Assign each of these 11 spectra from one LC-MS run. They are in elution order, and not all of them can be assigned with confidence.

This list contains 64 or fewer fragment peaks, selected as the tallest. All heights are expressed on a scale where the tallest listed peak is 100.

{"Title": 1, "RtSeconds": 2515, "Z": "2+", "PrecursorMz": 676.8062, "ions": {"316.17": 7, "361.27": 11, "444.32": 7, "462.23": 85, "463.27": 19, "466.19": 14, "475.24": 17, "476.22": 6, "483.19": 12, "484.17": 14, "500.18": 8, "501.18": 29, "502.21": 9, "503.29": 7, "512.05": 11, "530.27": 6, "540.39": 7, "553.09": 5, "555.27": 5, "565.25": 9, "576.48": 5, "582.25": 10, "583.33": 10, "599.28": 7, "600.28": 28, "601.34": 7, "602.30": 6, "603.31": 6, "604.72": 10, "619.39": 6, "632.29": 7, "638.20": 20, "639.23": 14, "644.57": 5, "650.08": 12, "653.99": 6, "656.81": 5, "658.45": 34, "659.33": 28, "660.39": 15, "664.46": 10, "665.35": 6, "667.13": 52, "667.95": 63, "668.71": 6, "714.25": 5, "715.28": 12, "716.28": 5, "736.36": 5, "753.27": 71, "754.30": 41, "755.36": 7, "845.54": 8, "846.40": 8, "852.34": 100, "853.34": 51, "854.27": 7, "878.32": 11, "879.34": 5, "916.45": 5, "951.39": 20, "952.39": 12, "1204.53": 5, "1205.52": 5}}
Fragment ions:
y3 +GER	361.27
y4 +N	475.24
y5 +Y	638.20
y6 +D	753.27
y7 +V	852.34
y8 +V	951.39
y9++ +Q	540.39
y10++ +Q(+0.98)	604.72
b5	501.18
b6 +V	600.28
b7 +D	715.28
b8 +Y	878.32
b5-H2O	483.19
b5-NH3	484.17
b6-H2O	582.25
p-H2O++	667.95
b5 isotope	502.21
b6 isotope	601.34
b7 isotope	716.28
y6 isotope	754.30
y7 isotope	853.34
b8 isotope	879.34
y8 isotope	952.39
Candidates:
  GSQ(+0.98)QVVDYNGER 80%
  GSQQ(+0.98)VVDYNGER 20%
Positional isomers that this scan does not fully resolve.

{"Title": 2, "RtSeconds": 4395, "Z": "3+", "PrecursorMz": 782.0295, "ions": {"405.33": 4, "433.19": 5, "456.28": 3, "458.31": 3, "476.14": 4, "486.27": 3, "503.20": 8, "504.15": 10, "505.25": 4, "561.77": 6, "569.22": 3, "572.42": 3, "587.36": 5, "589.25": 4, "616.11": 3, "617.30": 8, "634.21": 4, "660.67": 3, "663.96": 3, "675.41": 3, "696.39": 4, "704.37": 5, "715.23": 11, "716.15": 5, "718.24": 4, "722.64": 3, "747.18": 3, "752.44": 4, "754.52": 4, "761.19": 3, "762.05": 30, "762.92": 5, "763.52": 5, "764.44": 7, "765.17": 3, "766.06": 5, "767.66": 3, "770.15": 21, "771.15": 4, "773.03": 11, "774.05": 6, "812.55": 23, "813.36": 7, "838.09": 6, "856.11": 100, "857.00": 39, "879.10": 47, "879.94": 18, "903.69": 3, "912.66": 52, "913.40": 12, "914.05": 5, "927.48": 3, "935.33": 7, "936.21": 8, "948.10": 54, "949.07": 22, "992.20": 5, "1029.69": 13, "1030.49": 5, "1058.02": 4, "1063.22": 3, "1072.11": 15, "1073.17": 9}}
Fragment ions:
y5	503.20
y7 +GD	675.41
y14++	762.05
y15++ +T	812.55
y16++ +S	856.11
y17++ +I	912.66
y18++ +A	948.10
y19++ +Y	1029.69
y20++ +G	1058.02
b6	634.21
b5-NH3	504.15
b6-NH3	617.30
b5-NH3 isotope	505.25
Candidates:
  NN(+0.98)GYAISTPTSDQYRGDGIASR 85%
Modifications: deamidation on N2 | Cleavages seen: 9 of 21

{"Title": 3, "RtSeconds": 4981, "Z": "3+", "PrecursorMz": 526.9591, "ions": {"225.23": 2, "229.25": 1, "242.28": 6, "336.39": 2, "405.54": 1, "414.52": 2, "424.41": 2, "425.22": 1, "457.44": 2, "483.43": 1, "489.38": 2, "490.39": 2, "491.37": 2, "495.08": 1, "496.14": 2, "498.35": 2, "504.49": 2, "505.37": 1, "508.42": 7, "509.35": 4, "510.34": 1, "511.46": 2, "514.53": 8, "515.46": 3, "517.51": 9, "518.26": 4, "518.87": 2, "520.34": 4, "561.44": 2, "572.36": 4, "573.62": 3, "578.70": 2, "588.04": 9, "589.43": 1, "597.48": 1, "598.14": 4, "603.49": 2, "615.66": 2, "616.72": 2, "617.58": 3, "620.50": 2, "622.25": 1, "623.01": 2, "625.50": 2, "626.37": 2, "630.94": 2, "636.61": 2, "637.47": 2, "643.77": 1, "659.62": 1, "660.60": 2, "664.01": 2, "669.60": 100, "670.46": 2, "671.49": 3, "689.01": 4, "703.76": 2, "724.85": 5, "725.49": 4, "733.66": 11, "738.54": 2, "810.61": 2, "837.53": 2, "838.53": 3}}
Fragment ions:
y5	572.36
y6 +V	671.49
y6++	336.39
y10++	514.53
y11++ +F	588.04
y12++ +Y	669.60
y13++ +Q	733.66
b2 +IQ	242.28
Candidates:
  IQYFTVGVVN(+0.98)GRPK 98%
Modifications: deamidation on N10 | Cleavages seen: 6 of 13

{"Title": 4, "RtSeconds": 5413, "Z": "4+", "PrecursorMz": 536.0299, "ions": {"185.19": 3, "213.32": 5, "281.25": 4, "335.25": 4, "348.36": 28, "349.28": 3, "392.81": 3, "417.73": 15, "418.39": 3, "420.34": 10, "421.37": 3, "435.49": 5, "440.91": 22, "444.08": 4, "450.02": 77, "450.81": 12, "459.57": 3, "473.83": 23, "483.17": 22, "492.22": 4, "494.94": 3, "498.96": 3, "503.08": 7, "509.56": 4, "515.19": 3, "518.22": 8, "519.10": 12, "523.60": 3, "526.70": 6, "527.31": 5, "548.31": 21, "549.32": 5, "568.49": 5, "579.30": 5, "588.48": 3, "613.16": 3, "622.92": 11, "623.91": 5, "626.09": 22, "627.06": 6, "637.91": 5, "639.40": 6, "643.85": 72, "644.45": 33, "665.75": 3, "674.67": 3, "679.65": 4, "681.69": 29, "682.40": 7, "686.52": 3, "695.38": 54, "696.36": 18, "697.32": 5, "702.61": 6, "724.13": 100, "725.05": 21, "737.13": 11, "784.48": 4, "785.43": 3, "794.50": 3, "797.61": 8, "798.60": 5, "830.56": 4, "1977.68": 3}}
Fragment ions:
y4	420.34
y5 +Q	548.31
y6 +F	695.38
y6++	348.36
y9++ +PPV	494.94
y12++ +GKA	622.92
y13++ +I	679.65
y14++ +D	737.13
y16+++ +FN(+0.98)	579.30
y18+++ +GH	643.85
y19+++ +L	681.69
b2 +VL	213.32
b6++	335.25
b7 +D	784.48
b7++	392.81
b12++	626.09
b12+++	417.73
b13++ +P	674.67
b13+++	450.02
b14++ +V	724.13
b14+++	483.17
b15++ +F	797.61
b11-H2O++	568.49
a2	185.19
y4 isotope	421.37
y5 isotope	549.32
y6 isotope	696.36
Candidates:
  VLGHFN(+0.98)DIGKAPPVFQDASK 90%
Modifications: deamidation on N6 | Cleavages seen: 12 of 19

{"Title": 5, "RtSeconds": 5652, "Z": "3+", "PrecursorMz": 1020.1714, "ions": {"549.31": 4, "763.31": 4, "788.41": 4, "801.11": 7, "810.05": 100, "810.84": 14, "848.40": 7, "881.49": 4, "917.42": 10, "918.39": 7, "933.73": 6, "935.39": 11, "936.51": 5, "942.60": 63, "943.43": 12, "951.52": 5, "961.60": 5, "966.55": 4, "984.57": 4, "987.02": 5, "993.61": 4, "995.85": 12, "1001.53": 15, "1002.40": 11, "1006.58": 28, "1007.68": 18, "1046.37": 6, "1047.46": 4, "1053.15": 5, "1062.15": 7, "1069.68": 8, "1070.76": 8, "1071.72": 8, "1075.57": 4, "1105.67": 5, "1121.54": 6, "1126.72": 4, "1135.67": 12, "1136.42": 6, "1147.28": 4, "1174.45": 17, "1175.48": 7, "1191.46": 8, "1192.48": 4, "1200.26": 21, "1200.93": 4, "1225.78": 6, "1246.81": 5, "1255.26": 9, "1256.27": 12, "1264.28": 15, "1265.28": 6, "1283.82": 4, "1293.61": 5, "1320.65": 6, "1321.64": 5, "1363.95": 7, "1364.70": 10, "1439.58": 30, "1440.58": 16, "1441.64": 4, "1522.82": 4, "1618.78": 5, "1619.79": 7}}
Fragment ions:
y5	549.31
y8 +SIV	848.40
y9 +S	935.39
y11 +SV	1121.54
y13 +TA	1293.61
y16 +PPM	1618.78
y16++	810.05
y19++ +PPA	942.60
y20++ +K	1006.58
y22++ +EE	1135.67
y23++ +E	1200.26
y24++ +Q	1264.28
y25++ +L	1320.65
b8	788.41
b10 +EE	1046.37
b11 +K	1174.45
b14 +PPA	1439.58
b22++	1105.67
b9 or y9-H2O	917.42
b25++ or y24-H2O++	1255.26
y9 isotope	936.51
b10 isotope	1047.46
b14 isotope	1440.58
Candidates:
  ASTASLQEEEKPPAPPMTASVSSIVDEGTK as its M+1 isotope 99%
Modifications: none | Cleavages seen: 12 of 29 | Protein: Kinesin-like protein (A0A8W8M462) | Taxon: Magallana gigas

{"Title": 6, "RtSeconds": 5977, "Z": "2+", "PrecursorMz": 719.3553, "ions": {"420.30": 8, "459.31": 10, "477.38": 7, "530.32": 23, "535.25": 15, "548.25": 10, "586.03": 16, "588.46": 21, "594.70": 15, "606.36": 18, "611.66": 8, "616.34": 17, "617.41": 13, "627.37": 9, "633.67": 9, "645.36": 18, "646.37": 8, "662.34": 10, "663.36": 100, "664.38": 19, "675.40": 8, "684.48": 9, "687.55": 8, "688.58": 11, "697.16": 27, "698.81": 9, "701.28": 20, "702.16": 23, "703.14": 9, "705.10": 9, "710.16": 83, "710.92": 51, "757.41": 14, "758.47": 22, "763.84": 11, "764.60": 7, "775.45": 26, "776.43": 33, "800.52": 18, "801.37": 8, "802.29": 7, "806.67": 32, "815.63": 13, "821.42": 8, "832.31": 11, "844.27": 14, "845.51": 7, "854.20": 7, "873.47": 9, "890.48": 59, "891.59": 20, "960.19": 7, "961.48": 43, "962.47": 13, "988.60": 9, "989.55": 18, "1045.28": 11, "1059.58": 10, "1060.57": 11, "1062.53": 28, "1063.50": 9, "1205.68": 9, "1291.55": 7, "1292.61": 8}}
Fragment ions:
y3 +C(+71.04)VK	420.30
y4 +D	535.25
y5 +A	606.36
y6 +G	663.36
y7 +L	776.43
y8 +N	890.48
y9 +A	961.48
y10 +T	1062.53
b4	477.38
b5 +A	548.25
b6 +N	662.34
b7 +L	775.45
b8 +G	832.31
b12	1291.55
y8-NH3	873.47
b4-H2O	459.31
b5-H2O	530.32
b7-H2O	757.41
b6-NH3 or y6-H2O	645.36
y7-H2O or b7-NH3	758.47
p-H2O++	710.16
y6 isotope	664.38
y8 isotope	891.59
y9 isotope	962.47
y10 isotope	1063.50
Candidates:
  FDLTANLGADC(+71.04)VK 75%

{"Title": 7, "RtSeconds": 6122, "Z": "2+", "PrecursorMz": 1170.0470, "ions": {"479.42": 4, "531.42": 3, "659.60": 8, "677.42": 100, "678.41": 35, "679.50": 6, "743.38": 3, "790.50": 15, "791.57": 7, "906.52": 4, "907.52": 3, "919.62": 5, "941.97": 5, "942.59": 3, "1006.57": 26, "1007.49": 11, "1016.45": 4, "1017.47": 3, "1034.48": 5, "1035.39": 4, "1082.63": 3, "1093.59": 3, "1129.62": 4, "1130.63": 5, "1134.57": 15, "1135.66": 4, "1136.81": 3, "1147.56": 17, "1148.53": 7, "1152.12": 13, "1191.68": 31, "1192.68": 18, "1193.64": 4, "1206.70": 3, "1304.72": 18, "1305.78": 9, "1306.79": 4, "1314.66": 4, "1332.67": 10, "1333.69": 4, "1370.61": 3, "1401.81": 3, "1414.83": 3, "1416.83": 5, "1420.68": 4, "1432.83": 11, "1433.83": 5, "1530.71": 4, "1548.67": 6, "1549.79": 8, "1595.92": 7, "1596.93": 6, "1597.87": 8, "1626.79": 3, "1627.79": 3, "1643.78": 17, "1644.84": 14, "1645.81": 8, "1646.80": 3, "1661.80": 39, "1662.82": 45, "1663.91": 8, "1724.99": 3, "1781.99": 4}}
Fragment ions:
y4	479.42
y6 +PT	677.42
y7 +I	790.50
y8 +E	919.62
y9 +S	1006.57
y10 +Q	1134.57
y11 +G	1191.68
y12 +L	1304.72
y13 +Q	1432.83
y14 +Y	1595.92
y15 +E	1724.99
y16 +G	1781.99
y17++ +T	941.97
b6	743.38
b7 +Y	906.52
b8 +Q	1034.48
b9 +L	1147.56
b11 +GQ	1332.67
b13 +SE	1548.67
b14 +I	1661.80
y13-H2O	1414.83
b8-H2O	1016.45
b9-H2O	1129.62
b9-NH3	1130.63
b11-H2O	1314.66
b13-H2O	1530.71
b14-H2O	1643.78
y6 isotope	678.41
y7 isotope	791.57
y9 isotope	1007.49
b8 isotope	1035.39
y10 isotope	1135.66
b9 isotope	1148.53
y11 isotope	1192.68
y12 isotope	1305.78
b11 isotope	1333.69
y13 isotope	1433.83
y14 isotope	1596.93
b14-H2O isotope	1644.84
b14 isotope	1662.82
Candidates:
  YYETGEYQLGQSEIPTGFQK as its M+1 isotope 99%
Modifications: none | Cleavages seen: 13 of 19 | Protein: Novel STAND NTPase 3 domain-containing protein (A0A8W8N5I3) | Taxon: Magallana gigas

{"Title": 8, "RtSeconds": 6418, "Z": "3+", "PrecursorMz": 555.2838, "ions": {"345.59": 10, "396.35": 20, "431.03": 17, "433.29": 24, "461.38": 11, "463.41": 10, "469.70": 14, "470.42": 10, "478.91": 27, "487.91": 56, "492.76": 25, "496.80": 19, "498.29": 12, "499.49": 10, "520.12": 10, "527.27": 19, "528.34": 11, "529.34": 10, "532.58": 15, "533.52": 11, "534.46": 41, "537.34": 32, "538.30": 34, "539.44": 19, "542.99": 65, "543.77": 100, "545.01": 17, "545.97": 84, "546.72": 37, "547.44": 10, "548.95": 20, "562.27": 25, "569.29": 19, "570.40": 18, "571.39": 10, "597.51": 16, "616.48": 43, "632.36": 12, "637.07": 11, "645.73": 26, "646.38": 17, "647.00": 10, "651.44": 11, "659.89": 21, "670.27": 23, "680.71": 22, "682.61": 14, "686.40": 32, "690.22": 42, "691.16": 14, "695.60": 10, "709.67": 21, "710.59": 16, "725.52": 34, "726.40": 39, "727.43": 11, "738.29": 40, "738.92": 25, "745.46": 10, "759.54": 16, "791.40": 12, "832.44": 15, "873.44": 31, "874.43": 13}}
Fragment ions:
y4	433.29
y5 +E	562.27
y6 +Q	690.22
y7 +T	791.40
y7++	396.35
y8++ +F	469.70
y9++ +E	534.46
b4	498.29
b6 +VE	726.40
b7 +F	873.44
b8++ +T	487.91
b10++ +QE	616.48
b11++ +S	659.89
b12++ +A	695.60
b13++ +Q	759.54
b9-H2O++	542.99
b12-H2O++	686.40
y6 isotope	691.16
b7 isotope	874.43
Candidates:
  LPM(+57.02)VVEFTQESAQK 70%

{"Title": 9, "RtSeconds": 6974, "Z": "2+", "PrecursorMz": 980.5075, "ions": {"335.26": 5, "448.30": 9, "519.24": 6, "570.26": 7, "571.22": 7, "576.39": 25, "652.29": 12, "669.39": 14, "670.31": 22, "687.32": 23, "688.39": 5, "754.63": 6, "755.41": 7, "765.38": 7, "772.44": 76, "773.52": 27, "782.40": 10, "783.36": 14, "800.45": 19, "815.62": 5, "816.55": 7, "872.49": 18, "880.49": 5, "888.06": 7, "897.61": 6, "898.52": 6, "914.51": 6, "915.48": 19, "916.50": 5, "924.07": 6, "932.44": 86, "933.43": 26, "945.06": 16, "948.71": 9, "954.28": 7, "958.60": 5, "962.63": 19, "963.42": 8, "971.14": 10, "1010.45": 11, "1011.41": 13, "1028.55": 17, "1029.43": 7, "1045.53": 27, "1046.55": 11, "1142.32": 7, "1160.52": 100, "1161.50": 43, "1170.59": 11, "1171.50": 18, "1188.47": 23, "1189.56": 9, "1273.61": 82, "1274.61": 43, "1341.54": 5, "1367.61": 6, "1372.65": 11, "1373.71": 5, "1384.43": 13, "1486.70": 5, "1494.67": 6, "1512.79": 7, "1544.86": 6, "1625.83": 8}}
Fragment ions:
y3 +TSK	335.26
y4 +L	448.30
y5 +A	519.24
y6 +G	576.39
y8 +PV	772.44
y9 +C(+57.02)	932.44
y10 +L	1045.53
y11 +D	1160.52
y12 +I	1273.61
y13 +V	1372.65
y14 +N	1486.70
y17++ +LSG	872.49
b7	687.32
b8 +I	800.45
b9 +D	915.48
b10 +L	1028.55
b11 +C(+57.02)	1188.47
b13 +PV	1384.43
b15 +GA	1512.79
b16 +L	1625.83
y8-NH3	755.41
y9-H2O	914.51
b6-H2O	570.26
b6-NH3	571.22
b7-H2O	669.39
b7-NH3	670.31
b8-H2O	782.40
b8-NH3	783.36
b9-NH3	898.52
b10-H2O	1010.45
b10-NH3	1011.41
b11-H2O	1170.59
b11-NH3	1171.50
b13-NH3	1367.61
b15-H2O	1494.67
b7 isotope	688.39
y8 isotope	773.52
b9 isotope	916.50
y9 isotope	933.43
b10 isotope	1029.43
y10 isotope	1046.55
y11 isotope	1161.50
b11 isotope	1189.56
y12 isotope	1274.61
y13 isotope	1373.71
Candidates:
  SELSGNVIDLC(+57.02)PVGALTSK 99%
Modifications: carbamidomethylation on C11 | Cleavages seen: 12 of 18

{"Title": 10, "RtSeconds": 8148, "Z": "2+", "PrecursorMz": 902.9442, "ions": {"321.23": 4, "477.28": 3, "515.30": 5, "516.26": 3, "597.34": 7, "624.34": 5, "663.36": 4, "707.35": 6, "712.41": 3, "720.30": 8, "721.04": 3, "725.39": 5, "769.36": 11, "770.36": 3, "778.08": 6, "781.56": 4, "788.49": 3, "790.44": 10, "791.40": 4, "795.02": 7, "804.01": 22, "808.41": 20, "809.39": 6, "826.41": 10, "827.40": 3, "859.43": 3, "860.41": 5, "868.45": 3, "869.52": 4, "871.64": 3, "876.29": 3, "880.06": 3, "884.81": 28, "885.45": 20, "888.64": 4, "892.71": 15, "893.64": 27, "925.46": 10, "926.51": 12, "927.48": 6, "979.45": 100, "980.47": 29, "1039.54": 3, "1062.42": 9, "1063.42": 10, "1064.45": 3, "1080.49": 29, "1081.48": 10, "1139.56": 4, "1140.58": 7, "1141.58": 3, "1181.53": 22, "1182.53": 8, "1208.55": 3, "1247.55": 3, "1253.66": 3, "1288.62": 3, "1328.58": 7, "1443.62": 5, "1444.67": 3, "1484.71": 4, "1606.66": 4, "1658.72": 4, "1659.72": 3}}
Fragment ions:
y2 +C(+71.04)K	321.23
y4 +YL	597.34
y5 +D	712.41
y6 +G	769.36
y8 +PL	979.45
y9 +T	1080.49
y10 +T	1181.53
y11 +F	1328.58
y12 +D	1443.62
y13 +Y	1606.66
y13++	804.01
b4	477.28
b5 +F	624.34
b6 +T	725.39
b7 +T	826.41
b11	1208.55
b13 +YL	1484.71
b14 +C(+71.04)	1658.72
y9-H2O	1062.42
y9-NH3	1063.42
b6-H2O	707.35
b7-H2O	808.41
p-H2O++	893.64
y6 isotope	770.36
b7 isotope	827.40
y8 isotope	980.47
y9-NH3 isotope	1064.45
y9 isotope	1081.48
y10 isotope	1182.53
y12 isotope	1444.67
b14 isotope	1659.72
Candidates:
  VVYDFTTPLGDYLC(+71.04)K 90%
Modifications: propionamide on C14 | Cleavages seen: 11 of 14

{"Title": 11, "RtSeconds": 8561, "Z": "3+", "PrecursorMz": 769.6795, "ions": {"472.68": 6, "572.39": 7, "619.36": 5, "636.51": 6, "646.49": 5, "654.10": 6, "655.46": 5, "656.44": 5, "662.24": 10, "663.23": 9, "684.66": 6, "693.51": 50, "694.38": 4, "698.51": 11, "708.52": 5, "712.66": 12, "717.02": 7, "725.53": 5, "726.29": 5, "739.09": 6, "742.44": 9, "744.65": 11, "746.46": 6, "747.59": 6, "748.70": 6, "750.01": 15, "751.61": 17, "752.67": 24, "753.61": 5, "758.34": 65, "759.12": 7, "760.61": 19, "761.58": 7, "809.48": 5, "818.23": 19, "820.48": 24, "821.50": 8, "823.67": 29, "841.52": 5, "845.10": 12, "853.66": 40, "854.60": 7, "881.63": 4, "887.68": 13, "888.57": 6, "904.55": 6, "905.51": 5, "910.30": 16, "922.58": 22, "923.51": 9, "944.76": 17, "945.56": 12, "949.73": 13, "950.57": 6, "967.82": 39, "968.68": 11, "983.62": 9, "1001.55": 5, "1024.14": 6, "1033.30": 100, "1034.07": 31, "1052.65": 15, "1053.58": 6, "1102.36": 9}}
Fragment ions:
y8	820.48
y9 +Y	983.62
y10++ +C(+57.02)	572.39
y12++ +NQ	693.51
y13++ +I	750.01
y14++ +F	823.67
y15++ +Q	887.68
y16++ +D	944.76
y17++ +L	1001.55
b6	662.24
b7 +F	809.48
b8 +I	922.58
b12++	744.65
b18++	1052.65
b8-H2O	904.55
b8 isotope	923.51
Candidates:
  GFTLDQFINQC(+57.02)YGN(+0.98)TEDVGK 95%
Modifications: carbamidomethylation on C11 and deamidation on N14 | Cleavages seen: 10 of 19

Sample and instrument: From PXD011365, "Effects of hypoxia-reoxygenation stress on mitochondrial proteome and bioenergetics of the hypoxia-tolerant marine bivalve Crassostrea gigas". Organism: Magallana gigas. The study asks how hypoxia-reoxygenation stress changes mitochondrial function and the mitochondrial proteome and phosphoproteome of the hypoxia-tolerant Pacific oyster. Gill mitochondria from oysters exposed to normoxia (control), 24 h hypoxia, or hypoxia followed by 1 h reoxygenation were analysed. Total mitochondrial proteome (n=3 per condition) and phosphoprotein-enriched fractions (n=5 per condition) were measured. Conditions of this sample: material: gill mitochondria; extract: phosphoprotein-enriched mitochondrial proteins. Protein cleavage by trypsin. Precursors were fragmented using CID. Fragment masses are of low resolution, good to about 0.5 m/z.